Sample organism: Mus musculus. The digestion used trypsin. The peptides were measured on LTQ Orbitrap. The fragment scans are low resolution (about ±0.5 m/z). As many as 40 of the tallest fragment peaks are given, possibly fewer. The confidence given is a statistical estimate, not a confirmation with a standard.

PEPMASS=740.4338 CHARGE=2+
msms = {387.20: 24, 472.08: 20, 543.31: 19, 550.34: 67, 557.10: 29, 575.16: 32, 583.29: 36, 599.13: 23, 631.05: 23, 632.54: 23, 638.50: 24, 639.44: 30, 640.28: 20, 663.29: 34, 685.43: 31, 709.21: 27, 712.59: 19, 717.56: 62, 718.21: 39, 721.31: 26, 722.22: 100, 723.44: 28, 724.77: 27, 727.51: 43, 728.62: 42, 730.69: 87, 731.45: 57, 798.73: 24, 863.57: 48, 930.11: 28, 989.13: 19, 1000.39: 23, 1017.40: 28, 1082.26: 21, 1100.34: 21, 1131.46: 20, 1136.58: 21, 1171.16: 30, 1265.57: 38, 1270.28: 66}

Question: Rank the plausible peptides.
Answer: TIEC[+57.0215]ISLIGLAVGK[+6.0201]
Reliability: confident

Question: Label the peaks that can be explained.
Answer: {"550.34": "y6+", "599.13": "b5-H2O+", "663.29": "y7+", "863.57": "y9+", "1100.34": "b10+", "1136.58": "y11+", "1265.57": "y12+"}

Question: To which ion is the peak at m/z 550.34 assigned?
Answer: At m/z 550.34 the ion is y6+, which denotes the last 6 residues (GLAVGK), charge 1+.

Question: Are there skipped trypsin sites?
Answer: Zero missed sites.